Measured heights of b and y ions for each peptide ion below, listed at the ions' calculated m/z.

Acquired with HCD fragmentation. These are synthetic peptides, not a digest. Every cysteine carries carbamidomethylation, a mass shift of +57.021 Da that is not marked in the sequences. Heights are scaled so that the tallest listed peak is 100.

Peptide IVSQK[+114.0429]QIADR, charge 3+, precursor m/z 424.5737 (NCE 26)
175.119 15 y1+
213.160 34 b2+
290.146 12 y2+
361.183 74 y3+
422.735 20 y6++
428.250 5 b4+
474.267 52 y4+
486.765 8 y7++
530.281 100 y8++
579.815 40 y9++
602.326 38 y5+
798.447 10 b6+
844.464 39 y6+

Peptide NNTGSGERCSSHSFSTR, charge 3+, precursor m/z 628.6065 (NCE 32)
175.119 6 y1+
229.093 31 b2+
330.141 8 b3+
363.199 5 y3+
367.683 9 y6++
510.267 9 y4+
597.299 35 y5+
612.781 9 y10++
644.260 4 b12++
677.302 3 y11++
705.813 16 y12++
734.358 8 y6+
749.329 22 y13++
777.839 100 y14++
821.390 2 y7+
828.363 91 y15++
885.385 12 y16++
908.422 2 y8+
1150.454 3 b11+

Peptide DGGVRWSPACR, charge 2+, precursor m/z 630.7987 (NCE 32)
173.056 1 b2+
175.119 14 y1+
230.077 6 b3+
329.146 5 b4+
428.209 2 b8++
466.730 1 y7++
485.247 4 b5+
503.239 8 y4+
544.775 2 y9++
573.285 100 y10++
590.271 9 y5+
671.326 1 b6+
758.358 9 b7+
776.351 13 y6+
926.448 7 b9+
1086.479 5 b10+